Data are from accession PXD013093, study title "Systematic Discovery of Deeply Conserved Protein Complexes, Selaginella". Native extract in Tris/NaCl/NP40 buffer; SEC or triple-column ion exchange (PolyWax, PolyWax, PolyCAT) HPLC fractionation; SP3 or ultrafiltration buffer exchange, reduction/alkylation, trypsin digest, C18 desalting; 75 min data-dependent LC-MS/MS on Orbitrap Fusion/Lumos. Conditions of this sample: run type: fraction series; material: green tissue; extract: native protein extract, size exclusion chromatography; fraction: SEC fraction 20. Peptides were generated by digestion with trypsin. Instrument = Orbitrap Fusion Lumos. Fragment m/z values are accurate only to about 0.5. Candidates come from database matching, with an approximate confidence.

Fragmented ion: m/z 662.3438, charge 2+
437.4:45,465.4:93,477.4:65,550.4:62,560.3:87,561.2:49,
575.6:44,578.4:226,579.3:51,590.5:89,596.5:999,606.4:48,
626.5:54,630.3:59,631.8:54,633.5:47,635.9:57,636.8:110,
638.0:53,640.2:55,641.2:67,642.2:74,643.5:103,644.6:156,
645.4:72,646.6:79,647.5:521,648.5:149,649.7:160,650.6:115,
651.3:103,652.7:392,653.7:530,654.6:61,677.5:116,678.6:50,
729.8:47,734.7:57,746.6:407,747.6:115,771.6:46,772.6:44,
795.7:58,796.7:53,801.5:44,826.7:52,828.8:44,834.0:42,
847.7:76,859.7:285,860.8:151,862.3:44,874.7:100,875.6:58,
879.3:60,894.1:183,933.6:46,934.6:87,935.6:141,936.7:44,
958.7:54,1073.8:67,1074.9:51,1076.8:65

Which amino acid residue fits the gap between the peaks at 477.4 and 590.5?
Gap 113.1: leucine or isoleucine (L/I), residue mass 113.1.

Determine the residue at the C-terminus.
It is lysine (K).

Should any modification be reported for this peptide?
No, nothing to report.

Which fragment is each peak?
m/z 477.4: y4
m/z 590.5: y5
m/z 647.5: y6
m/z 746.6: y7
m/z 859.7: y8
m/z 958.7: y9
m/z 1073.8: y10
m/z 465.4: b4
m/z 578.4: b5
m/z 677.5: b6
m/z 734.7: b7
m/z 847.7: b8
m/z 560.3: b5-H2O
m/z 437.4: a4
m/z 550.4: a5
m/z 653.7: precursor-H2O²⁺
m/z 579.3: b5 M+1
m/z 648.5: y6 M+1
m/z 678.6: b6 M+1
m/z 747.6: y7 M+1
m/z 860.8: y8 M+1
m/z 1074.9: y10 M+1

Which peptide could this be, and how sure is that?
1. YSDVIVGLNDTK (confidence 0.99)

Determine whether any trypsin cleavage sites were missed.
Zero missed sites.

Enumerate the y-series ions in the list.
y4, y5, y6, y7, y8, y9 and y10.